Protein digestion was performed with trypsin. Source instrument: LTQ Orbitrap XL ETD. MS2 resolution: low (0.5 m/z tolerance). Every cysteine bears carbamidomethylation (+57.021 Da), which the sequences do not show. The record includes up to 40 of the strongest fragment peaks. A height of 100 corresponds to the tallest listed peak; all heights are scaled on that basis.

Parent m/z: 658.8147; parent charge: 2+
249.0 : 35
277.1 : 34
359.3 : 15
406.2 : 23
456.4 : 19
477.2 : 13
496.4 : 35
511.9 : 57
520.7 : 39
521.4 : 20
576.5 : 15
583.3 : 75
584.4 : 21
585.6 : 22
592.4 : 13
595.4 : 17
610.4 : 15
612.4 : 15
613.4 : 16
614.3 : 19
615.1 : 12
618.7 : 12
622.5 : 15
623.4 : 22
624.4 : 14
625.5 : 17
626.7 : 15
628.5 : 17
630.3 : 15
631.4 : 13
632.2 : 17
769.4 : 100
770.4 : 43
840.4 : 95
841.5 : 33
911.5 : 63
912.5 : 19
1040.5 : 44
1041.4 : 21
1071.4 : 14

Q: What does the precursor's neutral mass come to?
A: By the relation M = (m/z − 1.00728) × 2, M is 1315.615 Da.

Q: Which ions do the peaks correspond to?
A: [(249.0, "a2"), (277.1, "b2"), (359.3, "y3"), (406.2, "b3"), (456.4, "y9++"), (477.2, "b4"), (496.4, "y4"), (520.7, "y10++"), (576.5, "y11-H2O++"), (583.3, "y5"), (584.4, "y5 isotope"), (585.6, "y11++"), (769.4, "y7"), (770.4, "y7 isotope"), (840.4, "y8"), (841.5, "y8 isotope"), (911.5, "y9"), (912.5, "y9 isotope"), (1040.5, "y10"), (1041.4, "y10 isotope"), (1071.4, "b10")]

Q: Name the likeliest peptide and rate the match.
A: FEEAADASHIAR [99%]

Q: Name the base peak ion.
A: That's y7 at m/z 769.4, in other words the last 7 residues (DASHIAR), charge 1+.

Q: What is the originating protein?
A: U2 splicing auxiliary factor (TCDM_09941, V5D4H1), residues 105 to 116.

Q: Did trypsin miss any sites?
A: None were missed.